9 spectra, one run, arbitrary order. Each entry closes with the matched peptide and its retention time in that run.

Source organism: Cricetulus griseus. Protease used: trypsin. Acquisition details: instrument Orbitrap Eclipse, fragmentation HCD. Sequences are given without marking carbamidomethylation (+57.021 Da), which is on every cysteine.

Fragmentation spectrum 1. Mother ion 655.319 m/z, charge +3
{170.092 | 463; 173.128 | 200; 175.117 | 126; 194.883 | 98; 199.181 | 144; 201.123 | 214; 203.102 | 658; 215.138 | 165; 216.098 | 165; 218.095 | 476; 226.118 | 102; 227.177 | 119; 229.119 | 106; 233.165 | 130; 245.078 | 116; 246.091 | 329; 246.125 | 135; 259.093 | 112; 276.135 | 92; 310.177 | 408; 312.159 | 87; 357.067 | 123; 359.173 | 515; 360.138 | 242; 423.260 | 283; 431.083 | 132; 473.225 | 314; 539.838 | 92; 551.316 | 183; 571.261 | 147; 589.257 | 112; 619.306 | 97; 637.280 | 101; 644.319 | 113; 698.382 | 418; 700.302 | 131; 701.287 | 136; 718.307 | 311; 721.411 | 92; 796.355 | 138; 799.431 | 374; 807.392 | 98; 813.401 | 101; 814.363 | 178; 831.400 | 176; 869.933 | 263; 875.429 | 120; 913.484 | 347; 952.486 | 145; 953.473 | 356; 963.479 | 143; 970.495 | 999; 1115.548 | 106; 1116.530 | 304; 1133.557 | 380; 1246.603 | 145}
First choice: NMLTEELYGNTFQLYK (0.99)
Peak labels: 310.177 (y(2)); 423.260 (y(3)); 551.316 (y(4)); 698.382 (y(5)); 799.431 (y(6)); 913.484 (y(7)); 970.495 (y(8)); 1133.557 (y(9)); 246.091 (b(2)); 359.173 (b(3)); 589.257 (b(5)); 718.307 (b(6)); 831.400 (b(7)); 952.486 (y(8)-H2O); 953.473 (y(8)-NH3); 1115.548 (y(9)-H2O); 1116.530 (y(9)-NH3); 571.261 (b(5)-H2O); 700.302 (b(6)-H2O); 701.287 (b(6)-NH3); 814.363 (b(7)-NH3); 218.095 (a(2)); 215.138 (LT internal); 216.098 (NT internal); 259.093 (EE internal); 276.135 (FQ internal); 360.138 (TEE internal); 473.225 (LTEE internal)
RT: 112.8 min

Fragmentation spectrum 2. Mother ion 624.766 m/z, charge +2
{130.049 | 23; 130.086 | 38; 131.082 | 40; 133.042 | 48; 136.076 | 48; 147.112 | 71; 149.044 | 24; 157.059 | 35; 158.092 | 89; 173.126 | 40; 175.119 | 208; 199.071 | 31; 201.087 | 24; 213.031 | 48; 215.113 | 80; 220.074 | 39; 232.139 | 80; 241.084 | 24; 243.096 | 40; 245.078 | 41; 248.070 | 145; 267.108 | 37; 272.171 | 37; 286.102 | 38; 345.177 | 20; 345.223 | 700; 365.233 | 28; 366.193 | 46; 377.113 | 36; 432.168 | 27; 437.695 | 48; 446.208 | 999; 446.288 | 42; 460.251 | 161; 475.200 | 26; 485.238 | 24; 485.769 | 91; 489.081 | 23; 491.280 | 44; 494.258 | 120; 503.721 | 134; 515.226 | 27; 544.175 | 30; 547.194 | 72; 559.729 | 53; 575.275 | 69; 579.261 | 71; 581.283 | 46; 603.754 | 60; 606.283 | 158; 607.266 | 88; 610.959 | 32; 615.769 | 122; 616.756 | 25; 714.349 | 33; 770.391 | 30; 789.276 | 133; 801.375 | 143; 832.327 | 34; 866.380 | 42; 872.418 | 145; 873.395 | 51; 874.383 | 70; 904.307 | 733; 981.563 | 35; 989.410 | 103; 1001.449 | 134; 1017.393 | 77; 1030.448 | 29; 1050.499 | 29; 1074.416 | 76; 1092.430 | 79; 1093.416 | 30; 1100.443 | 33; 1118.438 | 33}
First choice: (+42.01)-AEDCRDDIGR (0.99)
Peak labels: 175.119 (y(1)); 232.139 (y(2)); 345.223 (y(3)); 460.251 (y(4)); 575.275 (y(5)); 366.193 (y(6)^2+); 446.208 (y(7)^2+); 503.721 (y(8)^2+); 243.096 (b(2)); 789.276 (b(6)); 904.307 (b(7)); 1017.393 (b(8)); 1074.416 (b(9)); 158.092 (y(1)-NH3); 215.113 (y(2)-NH3); 714.349 (y(6)-NH3); 873.395 (y(7)-H2O); 874.383 (y(7)-NH3); 437.695 (y(7)-NH3^2+); 989.410 (y(8)-NH3); 1118.438 (y(9)-NH3); 559.729 (y(9)-NH3^2+); 245.078 (ED internal); 432.168 (DCR internal); 547.194 (DCRD internal); 133.042 (imm C(cam))
Further peaks fit a co-eluting peptide: SCEAGYSPSYK (2+, m/z 624.76): 147.112 (y(1)); 248.070 (b(2)); 377.113 (b(3)); 494.258 (y(4)); 801.375 (y(7)); 872.418 (y(8)); 1001.449 (y(9))
RT: 36.6 min

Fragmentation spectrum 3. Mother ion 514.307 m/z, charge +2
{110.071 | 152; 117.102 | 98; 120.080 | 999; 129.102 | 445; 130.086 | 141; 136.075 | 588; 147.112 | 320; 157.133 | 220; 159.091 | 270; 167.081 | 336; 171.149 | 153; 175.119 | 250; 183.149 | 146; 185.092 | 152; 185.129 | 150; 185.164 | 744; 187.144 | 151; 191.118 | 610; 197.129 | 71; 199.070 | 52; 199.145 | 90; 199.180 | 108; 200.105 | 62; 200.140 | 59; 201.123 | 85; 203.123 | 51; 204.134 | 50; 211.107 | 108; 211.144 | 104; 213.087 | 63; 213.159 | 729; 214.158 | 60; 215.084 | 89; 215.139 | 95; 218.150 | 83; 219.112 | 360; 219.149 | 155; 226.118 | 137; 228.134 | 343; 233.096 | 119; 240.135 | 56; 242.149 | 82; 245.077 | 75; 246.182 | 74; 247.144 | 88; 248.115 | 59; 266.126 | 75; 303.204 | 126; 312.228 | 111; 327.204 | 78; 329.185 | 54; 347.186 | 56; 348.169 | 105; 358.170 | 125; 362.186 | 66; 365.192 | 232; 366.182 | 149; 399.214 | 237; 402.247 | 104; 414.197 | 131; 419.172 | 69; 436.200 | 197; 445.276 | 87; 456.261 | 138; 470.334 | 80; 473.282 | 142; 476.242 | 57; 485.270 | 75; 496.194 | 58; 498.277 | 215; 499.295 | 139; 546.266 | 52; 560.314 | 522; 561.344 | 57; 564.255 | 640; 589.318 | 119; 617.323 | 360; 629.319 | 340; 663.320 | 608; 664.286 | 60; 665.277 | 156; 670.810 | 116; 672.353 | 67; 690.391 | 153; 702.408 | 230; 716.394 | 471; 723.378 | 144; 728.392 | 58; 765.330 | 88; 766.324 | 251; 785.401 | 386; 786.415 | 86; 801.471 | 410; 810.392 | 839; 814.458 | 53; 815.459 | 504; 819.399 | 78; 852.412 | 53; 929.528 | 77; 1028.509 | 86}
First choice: VLVVGDAAVGK (0.99)
Peak labels: 147.112 (y(1)); 204.134 (y(2)); 303.204 (y(3)); 445.276 (y(5)); 617.323 (y(7)); 716.394 (y(8)); 815.459 (y(9)); 213.159 (b(2)); 312.228 (b(3)); 129.102 (y(1)-H2O); 130.086 (y(1)-NH3); 456.261 (y(10)-NH3^2+); 185.164 (a(2)); 228.134 (AVG internal); 242.149 (AAV internal)
RT: 58.3 min

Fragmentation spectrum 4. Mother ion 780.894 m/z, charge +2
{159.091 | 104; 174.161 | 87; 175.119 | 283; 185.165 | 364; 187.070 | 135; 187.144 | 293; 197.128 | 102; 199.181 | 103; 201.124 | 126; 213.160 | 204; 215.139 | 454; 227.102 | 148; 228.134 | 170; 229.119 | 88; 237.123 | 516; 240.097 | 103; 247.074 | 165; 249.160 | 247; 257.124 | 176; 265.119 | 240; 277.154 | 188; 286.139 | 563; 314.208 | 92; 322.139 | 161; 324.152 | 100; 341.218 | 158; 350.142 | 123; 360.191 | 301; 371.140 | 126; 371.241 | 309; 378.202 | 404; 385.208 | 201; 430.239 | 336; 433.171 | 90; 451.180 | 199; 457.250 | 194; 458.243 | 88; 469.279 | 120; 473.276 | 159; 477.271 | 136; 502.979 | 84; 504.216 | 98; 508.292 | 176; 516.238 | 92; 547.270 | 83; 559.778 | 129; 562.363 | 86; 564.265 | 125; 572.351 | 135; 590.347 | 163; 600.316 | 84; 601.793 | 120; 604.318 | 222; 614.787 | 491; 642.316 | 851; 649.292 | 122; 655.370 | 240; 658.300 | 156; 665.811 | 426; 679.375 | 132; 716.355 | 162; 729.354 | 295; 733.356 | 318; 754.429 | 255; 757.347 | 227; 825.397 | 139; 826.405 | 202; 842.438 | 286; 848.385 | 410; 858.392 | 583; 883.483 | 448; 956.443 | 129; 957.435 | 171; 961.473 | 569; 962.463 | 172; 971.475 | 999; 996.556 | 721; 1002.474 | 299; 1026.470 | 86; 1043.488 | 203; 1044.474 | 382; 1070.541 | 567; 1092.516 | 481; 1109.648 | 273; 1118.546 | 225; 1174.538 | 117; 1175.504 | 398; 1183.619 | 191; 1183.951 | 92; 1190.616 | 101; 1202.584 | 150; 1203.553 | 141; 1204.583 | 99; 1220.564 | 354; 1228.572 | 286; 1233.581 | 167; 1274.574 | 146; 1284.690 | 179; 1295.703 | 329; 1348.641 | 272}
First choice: LVQQMLDEFGPQR (0.99)
Peak labels: 175.119 (y(1)); 457.250 (y(4)); 604.318 (y(5)); 733.356 (y(6)); 848.385 (y(7)); 961.473 (y(8)); 1092.516 (y(9)); 1220.564 (y(10)); 1348.641 (y(11)); 213.160 (b(2)); 341.218 (b(3)); 469.279 (b(4)); 600.316 (b(5)); 1202.584 (y(10)-H2O); 1203.553 (y(10)-NH3); 601.793 (y(10)-H2O^2+); 665.811 (y(11)-H2O^2+); 185.165 (a(2))
Further peaks fit a co-eluting peptide: LYTLVLTDPDAPSR (2+, m/z 780.92): 277.154 (b(2)); 378.202 (b(3)); 430.239 (y(4)); 642.316 (y(6)); 757.347 (y(7)); 858.392 (y(8)); 971.475 (y(9)); 1070.541 (y(10))
RT: 91.4 min

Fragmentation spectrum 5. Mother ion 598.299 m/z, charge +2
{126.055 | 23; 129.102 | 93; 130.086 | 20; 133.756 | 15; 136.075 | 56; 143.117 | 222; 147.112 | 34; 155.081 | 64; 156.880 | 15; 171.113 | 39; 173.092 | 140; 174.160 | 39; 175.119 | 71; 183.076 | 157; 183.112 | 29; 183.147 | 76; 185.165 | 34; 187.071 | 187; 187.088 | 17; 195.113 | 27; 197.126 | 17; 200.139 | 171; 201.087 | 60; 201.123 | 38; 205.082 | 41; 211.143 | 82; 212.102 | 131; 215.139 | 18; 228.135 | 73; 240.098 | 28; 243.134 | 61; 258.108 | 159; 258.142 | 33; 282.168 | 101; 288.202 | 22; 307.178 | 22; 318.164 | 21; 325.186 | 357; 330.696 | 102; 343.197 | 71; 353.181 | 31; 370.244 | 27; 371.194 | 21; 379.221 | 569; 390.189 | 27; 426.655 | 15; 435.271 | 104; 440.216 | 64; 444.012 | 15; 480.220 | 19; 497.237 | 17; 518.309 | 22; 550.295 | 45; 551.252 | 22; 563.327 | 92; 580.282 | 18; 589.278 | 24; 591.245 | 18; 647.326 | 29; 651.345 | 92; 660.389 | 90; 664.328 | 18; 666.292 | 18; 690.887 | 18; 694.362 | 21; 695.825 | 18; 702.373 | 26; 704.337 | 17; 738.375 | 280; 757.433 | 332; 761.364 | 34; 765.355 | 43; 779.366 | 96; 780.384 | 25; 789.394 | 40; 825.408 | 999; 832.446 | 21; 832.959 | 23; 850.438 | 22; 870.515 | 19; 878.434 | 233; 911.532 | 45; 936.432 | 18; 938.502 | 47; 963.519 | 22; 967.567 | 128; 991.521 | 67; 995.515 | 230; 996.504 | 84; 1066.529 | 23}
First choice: EAGISSTDFIR (0.99)
Peak labels: 175.119 (y(1)); 288.202 (y(2)); 435.271 (y(3)); 550.295 (y(4)); 651.345 (y(5)); 738.375 (y(6)); 825.408 (y(7)); 938.502 (y(8)); 995.515 (y(9)); 201.087 (b(2)); 258.108 (b(3)); 371.194 (b(4)); 183.076 (b(2)-H2O); 240.098 (b(3)-H2O); 353.181 (b(4)-H2O); 440.216 (b(5)-H2O); 173.092 (a(2)); 343.197 (a(4)); 258.142 (GIS internal)
Further peaks fit a co-eluting peptide: NLPLPPPPPPR (2+, m/z 597.85): 228.135 (b(2)); 325.186 (b(3)); 563.327 (y(5)); 757.433 (y(7)); 870.515 (y(8)); 967.567 (y(9))
RT: 69.5 min

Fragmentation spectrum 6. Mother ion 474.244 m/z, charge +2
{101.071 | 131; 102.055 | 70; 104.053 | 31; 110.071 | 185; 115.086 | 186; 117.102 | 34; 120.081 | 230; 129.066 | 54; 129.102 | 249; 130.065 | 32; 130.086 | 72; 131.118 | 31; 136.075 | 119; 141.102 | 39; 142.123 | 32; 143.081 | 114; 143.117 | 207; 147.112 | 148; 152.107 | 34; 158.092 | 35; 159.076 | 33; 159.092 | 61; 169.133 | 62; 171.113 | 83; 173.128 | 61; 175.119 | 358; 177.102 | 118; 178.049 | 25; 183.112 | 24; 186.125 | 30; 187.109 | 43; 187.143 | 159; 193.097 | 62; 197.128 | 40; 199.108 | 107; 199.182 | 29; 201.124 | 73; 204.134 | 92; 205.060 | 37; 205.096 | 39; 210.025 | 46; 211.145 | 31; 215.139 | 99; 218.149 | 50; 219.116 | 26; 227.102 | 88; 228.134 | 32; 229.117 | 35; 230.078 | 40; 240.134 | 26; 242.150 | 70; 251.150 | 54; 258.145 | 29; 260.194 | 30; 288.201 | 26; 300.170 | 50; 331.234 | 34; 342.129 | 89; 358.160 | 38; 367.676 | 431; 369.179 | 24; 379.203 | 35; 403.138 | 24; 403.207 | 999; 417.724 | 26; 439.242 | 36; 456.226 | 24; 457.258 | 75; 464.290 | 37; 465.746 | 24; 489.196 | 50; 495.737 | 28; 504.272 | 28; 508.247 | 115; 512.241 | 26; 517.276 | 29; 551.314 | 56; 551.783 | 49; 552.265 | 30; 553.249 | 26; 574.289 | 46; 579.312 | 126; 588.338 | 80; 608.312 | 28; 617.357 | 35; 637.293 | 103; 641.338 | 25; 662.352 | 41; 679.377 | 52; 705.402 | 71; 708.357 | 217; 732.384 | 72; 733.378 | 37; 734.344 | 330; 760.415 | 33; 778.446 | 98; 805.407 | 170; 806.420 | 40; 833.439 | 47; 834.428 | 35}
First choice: AAPEDFLGK (0.99)
Peak labels: 147.112 (y(1)); 204.134 (y(2)); 464.290 (y(4)); 579.312 (y(5)); 708.357 (y(6)); 805.407 (y(7)); 403.207 (y(7)^2+); 143.081 (b(2)); 240.134 (b(3)); 369.179 (b(4)); 129.102 (y(1)-H2O); 130.086 (y(1)-NH3); 186.125 (y(2)-H2O); 187.109 (y(2)-NH3); 115.086 (a(2)); 342.129 (PED internal); 489.196 (PEDF internal); 102.055 (imm E); 120.081 (imm F)
RT: 62.4 min

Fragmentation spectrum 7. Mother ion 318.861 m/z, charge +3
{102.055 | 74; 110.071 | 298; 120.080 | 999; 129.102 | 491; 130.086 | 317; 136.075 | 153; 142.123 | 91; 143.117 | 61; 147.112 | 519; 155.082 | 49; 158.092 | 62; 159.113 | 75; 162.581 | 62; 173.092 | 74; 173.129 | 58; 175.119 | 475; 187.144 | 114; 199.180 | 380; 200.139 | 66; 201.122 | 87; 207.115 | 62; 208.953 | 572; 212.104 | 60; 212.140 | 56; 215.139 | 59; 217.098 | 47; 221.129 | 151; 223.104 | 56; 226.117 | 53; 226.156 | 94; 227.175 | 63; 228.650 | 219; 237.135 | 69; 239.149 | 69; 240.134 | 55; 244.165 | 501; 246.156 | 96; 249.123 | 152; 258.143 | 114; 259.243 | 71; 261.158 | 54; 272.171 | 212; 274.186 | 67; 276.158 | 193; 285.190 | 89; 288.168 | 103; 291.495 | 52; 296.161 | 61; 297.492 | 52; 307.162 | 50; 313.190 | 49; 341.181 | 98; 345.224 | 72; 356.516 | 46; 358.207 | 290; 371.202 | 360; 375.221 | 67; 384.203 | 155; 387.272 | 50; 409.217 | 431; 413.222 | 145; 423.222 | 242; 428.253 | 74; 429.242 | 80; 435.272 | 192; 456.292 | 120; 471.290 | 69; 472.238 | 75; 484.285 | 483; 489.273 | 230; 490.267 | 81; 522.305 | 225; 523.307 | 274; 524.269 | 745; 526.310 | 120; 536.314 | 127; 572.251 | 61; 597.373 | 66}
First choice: VRDLLNPK (0.99)
Peak labels: 147.112 (y(1)); 244.165 (y(2)); 358.207 (y(3)); 471.290 (y(4)); 428.253 (y(7)^2+); 371.202 (b(3)); 484.285 (b(4)); 597.373 (b(5)); 129.102 (y(1)-H2O); 130.086 (y(1)-NH3); 226.156 (y(2)-H2O); 341.181 (y(3)-NH3); 239.149 (b(2)-NH3); 120.080 (b(2)-NH3^2+); 456.292 (a(4))
RT: 34.5 min

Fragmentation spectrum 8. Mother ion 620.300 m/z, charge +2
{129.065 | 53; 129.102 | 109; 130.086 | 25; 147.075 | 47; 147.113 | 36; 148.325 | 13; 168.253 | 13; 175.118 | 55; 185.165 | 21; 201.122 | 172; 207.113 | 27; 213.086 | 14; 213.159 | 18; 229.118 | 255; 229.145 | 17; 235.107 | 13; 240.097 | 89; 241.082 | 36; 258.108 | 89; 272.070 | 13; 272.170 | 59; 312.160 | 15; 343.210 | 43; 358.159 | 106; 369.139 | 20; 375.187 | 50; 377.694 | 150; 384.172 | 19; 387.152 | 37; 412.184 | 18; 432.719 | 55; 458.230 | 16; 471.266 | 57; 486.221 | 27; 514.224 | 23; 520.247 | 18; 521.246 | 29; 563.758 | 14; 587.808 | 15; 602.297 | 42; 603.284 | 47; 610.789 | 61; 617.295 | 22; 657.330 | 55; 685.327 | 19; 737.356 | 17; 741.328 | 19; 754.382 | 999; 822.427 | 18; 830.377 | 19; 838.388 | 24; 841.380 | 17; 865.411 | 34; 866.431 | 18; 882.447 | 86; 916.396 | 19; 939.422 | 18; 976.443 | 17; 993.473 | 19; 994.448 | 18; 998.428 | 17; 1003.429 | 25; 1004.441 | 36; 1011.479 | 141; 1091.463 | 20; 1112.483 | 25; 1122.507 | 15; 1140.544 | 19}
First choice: VEEQPGEQAPR (0.99)
Peak labels: 175.118 (y(1)); 272.170 (y(2)); 343.210 (y(3)); 471.266 (y(4)); 657.330 (y(6)); 754.382 (y(7)); 377.694 (y(7)^2+); 882.447 (y(8)); 1011.479 (y(9)); 1140.544 (y(10)); 229.118 (b(2)); 358.159 (b(3)); 486.221 (b(4)); 737.356 (y(7)-NH3); 865.411 (y(8)-NH3); 432.719 (y(8)-H2O^2+); 993.473 (y(9)-H2O); 994.448 (y(9)-NH3); 1122.507 (y(10)-H2O); 201.122 (a(2)); 240.097 (EQ-H2O internal); 258.108 (EQ internal); 369.139 (EEQ-H2O internal); 387.152 (EEQ internal); 412.184 (EQPG internal)
RT: 26.9 min

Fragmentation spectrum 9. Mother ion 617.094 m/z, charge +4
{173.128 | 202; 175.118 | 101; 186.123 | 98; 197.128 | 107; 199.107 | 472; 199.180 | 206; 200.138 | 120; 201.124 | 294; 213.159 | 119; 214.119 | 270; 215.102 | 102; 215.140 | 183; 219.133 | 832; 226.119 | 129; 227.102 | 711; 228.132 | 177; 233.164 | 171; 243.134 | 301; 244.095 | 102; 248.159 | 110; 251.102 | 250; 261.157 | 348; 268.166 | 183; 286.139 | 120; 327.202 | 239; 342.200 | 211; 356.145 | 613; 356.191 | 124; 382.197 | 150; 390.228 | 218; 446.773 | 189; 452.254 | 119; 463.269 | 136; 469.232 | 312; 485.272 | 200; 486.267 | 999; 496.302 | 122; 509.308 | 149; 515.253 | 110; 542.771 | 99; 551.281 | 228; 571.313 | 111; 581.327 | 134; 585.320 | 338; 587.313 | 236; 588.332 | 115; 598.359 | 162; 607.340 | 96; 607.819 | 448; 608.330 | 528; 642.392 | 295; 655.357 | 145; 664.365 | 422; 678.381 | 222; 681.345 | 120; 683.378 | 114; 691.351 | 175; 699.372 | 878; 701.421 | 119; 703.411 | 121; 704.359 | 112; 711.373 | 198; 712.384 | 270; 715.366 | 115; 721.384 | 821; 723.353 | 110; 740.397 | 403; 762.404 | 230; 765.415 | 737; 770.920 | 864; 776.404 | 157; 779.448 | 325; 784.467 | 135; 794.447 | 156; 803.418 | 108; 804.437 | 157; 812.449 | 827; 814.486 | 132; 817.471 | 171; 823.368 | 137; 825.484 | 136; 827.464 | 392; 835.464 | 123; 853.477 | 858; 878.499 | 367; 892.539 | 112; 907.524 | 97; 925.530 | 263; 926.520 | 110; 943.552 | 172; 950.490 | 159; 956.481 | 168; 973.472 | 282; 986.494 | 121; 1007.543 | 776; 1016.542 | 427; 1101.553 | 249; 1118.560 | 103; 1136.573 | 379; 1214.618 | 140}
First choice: (+42.01)-ATLKDQLIVNLLKEEQTPQNK (0.98)
Peak labels: 261.157 (y(2)); 486.267 (y(4)); 587.313 (y(5)); 715.366 (y(6)); 973.472 (y(8)); 1101.553 (y(9)); 551.281 (y(9)^2+); 1214.618 (y(10)); 607.819 (y(10)^2+); 664.365 (y(11)^2+); 721.384 (y(12)^2+); 770.920 (y(13)^2+); 827.464 (y(14)^2+); 215.102 (b(2)); 571.313 (b(5)); 699.372 (b(6)); 812.449 (b(7)); 925.530 (b(8)); 463.269 (b(8)^2+); 469.232 (y(4)-NH3); 542.771 (y(9)-NH3^2+); 655.357 (y(11)-H2O^2+); 712.384 (y(12)-H2O^2+); 762.404 (y(13)-NH3^2+); 681.345 (b(6)-H2O); 794.447 (b(7)-H2O); 907.524 (b(8)-H2O); 327.202 (IVN internal); 485.272 (LKDQ internal)
RT: 105.7 min